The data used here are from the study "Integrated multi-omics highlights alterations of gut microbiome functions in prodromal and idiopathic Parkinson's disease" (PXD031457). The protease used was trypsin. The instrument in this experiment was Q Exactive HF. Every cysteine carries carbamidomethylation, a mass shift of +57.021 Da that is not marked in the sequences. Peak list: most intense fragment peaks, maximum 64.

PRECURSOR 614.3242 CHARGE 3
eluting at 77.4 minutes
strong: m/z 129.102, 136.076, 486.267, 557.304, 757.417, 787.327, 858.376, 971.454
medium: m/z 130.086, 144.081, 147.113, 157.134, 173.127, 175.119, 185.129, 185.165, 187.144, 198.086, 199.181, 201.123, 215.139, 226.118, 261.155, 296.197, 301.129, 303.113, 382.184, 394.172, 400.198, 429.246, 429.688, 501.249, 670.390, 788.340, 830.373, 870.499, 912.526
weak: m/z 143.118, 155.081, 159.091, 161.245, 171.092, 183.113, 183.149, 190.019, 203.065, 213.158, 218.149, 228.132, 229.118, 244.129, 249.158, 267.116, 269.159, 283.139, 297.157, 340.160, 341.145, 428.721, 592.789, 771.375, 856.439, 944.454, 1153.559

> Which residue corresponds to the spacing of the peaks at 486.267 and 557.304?
Gap: 71.037 | Match: alanine (A) | Residue mass: 71.037

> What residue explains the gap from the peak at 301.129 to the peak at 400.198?
The peaks are 99.069 apart, matching valine (V) with residue mass 99.068.

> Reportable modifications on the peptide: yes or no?
Modifications to report: none.

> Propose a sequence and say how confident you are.
HYVTGNDALISLAGPANK
Match confidence: 99%

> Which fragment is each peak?
y1-H2O = 129.102, y1-NH3 = 130.086, immonium Y = 136.076, y1 = 147.113, internal GP = 155.081, internal AL-CO = 157.134, internal VT-CO = 173.127, internal VT-H2O = 183.113, internal AL = 185.129, internal VT = 201.123, internal AGP = 226.118, y2-NH3 = 244.129, y2 = 261.155, internal PAN = 283.139, internal AGPA = 297.157, b2 = 301.129, internal GPAN = 340.160, b3-H2O = 382.184, b7 2+ = 394.172, b3 = 400.198, y4 = 429.246, b8 2+ = 429.688, y5 = 486.267, b4 = 501.249, y6 = 557.304, y7 = 670.390, y8 = 757.417, b7 = 787.327, b8 = 858.376, y9 = 870.499, b9 = 971.454, b11-H2O = 1153.559

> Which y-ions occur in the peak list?
y1, y2, y4, y5, y6, y7, y8 and y9.

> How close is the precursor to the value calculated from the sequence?
With a calculated m/z of 614.3232, the error comes to +1.6 ppm.